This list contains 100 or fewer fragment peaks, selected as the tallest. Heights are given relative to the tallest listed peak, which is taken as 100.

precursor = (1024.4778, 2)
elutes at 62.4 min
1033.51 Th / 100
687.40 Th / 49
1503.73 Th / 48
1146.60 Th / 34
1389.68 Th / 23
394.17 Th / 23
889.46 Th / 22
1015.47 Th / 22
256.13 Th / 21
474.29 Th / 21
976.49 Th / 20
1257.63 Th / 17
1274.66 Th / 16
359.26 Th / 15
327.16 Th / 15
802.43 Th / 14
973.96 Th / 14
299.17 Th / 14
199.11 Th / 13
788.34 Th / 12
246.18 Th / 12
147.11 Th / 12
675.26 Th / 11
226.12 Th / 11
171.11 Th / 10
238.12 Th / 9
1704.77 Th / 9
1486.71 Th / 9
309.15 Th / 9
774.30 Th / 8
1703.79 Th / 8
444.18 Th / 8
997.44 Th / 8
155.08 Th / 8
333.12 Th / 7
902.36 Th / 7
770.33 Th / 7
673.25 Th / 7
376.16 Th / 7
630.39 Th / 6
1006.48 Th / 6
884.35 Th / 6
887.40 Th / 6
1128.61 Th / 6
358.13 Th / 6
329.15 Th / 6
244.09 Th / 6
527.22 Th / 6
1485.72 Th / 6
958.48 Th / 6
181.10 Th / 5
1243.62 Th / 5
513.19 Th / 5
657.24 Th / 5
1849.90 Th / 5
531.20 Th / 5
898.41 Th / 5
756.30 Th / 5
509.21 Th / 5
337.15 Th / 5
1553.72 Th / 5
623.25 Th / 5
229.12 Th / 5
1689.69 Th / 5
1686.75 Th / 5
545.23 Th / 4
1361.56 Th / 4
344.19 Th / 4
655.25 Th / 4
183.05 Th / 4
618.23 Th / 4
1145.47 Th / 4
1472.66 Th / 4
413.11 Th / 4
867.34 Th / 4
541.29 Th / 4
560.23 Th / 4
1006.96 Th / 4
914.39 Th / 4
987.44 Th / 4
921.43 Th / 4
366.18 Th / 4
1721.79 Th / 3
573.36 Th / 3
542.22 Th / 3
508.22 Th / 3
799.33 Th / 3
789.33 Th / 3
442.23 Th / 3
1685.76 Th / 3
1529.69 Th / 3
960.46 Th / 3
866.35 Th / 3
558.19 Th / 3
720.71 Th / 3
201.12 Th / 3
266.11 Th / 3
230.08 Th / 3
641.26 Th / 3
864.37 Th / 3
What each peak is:
mz,ion
147.11,y1
246.18,y2
359.26,y3
474.29,y4
573.36,y5
630.39,y6
687.40,y7
802.43,y8
889.46,y9
976.49,y10
1033.51,y11
1146.60,y12
1274.66,y13
1389.68,y14
1503.73,y15
1721.79,y16
973.96,y19²⁺
199.11,b2
256.13,b3
327.16,b4
545.23,b5
774.30,b7
902.36,b8
1361.56,b13
1689.69,b17
958.48,y10-H2O
1257.63,y13-NH3
1485.72,y15-H2O
1486.71,y15-NH3
1703.79,y16-H2O
1704.77,y16-NH3
181.10,b2-H2O
238.12,b3-H2O
309.15,b4-H2O
641.26,b6-H2O
756.30,b7-H2O
884.35,b8-H2O
997.44,b9-H2O
171.11,a2
299.17,a4
1015.47,precursor-H2O²⁺
155.08,internal-PG
201.12,internal-DL-CO
226.12,internal-PGA
229.12,internal-DL
230.08,internal-ND
244.09,internal-DQ
329.15,internal-DGGV
333.12,internal-W(diox)N
358.13,internal-NDQ
444.18,internal-PGAW(diox)
Proposed peptide: TPGAW(diox)NDQIGSSDGGVDLVK (good, 90%)
Modified residues: dioxidation on W5 | Elemental formula: C86H134N24O34 | Precursor mass error: -4.1 ppm | Share of listed intensity explained: 74% | Backbone bonds with an ion: 19 of 19 | Order taken from the database: none

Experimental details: Taxonomy: Segatella baroniae B14. The sample: strain: B14; material: cells; medium: M2-B. Digest: trypsin. MS/MS on Q Exactive HF, fragmentation by HCD.